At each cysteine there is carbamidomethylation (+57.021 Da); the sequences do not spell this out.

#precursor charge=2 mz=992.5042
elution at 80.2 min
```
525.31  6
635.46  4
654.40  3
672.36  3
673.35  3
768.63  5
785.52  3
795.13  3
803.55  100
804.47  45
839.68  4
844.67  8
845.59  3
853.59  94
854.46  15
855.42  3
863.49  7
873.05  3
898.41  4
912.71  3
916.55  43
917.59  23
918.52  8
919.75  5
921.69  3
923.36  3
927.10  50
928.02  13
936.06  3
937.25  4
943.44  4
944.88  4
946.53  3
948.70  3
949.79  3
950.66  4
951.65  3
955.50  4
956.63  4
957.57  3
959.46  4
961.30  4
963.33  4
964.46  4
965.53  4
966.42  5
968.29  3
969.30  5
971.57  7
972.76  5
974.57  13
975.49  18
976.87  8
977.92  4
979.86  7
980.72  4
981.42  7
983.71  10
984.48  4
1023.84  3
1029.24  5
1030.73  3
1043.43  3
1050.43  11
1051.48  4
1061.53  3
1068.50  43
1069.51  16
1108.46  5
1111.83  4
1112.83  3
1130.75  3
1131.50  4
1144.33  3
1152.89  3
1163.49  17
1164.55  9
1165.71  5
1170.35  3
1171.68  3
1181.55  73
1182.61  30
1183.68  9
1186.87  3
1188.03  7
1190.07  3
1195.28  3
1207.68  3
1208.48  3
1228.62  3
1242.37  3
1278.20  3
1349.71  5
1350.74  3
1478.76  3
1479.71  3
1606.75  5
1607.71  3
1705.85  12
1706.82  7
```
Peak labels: y(6) (635.46) | b(8) (673.35) | y(8) (803.55) | y(8) iso1 (804.47) | y(9) (916.55) | y(9) iso1 (917.59) | b(12) (955.50) | precursor-H2O++ (983.71) | b(13)-H2O (1050.43) | b(13)-H2O iso1 (1051.48) | b(13) (1068.50) | b(13) iso1 (1069.51) | b(14)-H2O (1163.49) | b(14)-H2O iso1 (1164.55) | b(14) (1181.55) | b(14) iso1 (1182.61) | b(16) (1349.71) | b(17) (1478.76) | b(17) iso1 (1479.71) | b(19) (1606.75) | b(19) iso1 (1607.71) | b(20) (1705.85) | b(20) iso1 (1706.82)
Likeliest peptide: EEGVGGSGGGPALLPAEGAVFL
Certainty: good
Mods: none
Chemical formula: C88H138N22O30
Calculated mass: 1982.9949 Da
Precursor mass error: -0.5 ppm
Share of listed intensity explained: 49%
Species: Mus musculus
Measured neutral mass: 1982.994 Da
Termini: one end was not made by the enzyme

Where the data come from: Sample source (organism): Mus musculus. Experimental condition: strain: C57BL/6; material: brain cortex. The digesting enzyme was trypsin. Acquisition details: instrument Orbitrap Fusion Lumos, fragmentation CID. Low-resolution MS/MS; allow 0.5 m/z on fragment masses.